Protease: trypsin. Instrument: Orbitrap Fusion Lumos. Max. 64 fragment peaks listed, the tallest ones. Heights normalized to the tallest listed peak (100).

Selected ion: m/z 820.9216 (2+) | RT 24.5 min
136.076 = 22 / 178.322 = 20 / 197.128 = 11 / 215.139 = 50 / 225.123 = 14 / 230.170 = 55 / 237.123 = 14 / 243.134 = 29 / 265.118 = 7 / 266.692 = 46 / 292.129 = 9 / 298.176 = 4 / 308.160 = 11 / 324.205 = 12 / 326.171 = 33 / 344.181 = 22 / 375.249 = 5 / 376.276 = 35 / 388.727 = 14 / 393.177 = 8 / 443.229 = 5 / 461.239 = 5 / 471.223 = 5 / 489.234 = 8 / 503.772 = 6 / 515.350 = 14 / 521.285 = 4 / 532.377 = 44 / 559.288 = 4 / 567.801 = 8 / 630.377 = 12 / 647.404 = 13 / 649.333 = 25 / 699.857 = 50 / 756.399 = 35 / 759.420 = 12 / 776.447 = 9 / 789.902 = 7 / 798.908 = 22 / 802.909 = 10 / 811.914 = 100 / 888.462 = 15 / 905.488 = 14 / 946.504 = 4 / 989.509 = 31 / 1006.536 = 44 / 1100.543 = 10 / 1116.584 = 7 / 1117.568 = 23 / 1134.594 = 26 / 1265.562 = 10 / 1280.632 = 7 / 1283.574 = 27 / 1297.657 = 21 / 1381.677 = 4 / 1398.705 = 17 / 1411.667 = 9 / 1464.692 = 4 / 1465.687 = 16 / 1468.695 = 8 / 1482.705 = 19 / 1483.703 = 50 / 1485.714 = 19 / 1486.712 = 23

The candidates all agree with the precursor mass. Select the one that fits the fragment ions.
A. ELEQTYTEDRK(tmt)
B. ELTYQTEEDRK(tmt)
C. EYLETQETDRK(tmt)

Final answer: B, ELTYQTEEDRK(tmt). The counts of b and y ions that match are 9 for A, 17 for B and 5 for C.

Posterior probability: 99%
Ions assigned:
136.076	immonium Y
215.139	a2
225.123	b2-H2O
230.170	cleaved tag
237.123	internal TY-CO
243.134	b2
265.118	internal TY
292.129	internal YQ
326.171	b3-H2O
344.181	b3
376.276	y1
393.177	internal TYQ
489.234	b4-H2O
503.772	y6²⁺
515.350	y2-NH3
532.377	y2
559.288	y7-NH3²⁺
567.801	y7²⁺
630.377	y3-NH3
647.404	y3
649.333	y8²⁺
699.857	y9²⁺
756.399	y10²⁺
759.420	y4-NH3
776.447	y4
811.914	p-H2O²⁺
888.462	y5-NH3
905.488	y5
989.509	y6-NH3
1006.536	y6
1116.584	y7-H2O
1117.568	y7-NH3
1134.594	y7
1265.562	b10
1280.632	y8-NH3
1297.657	y8
1381.677	y9-NH3
1398.705	y9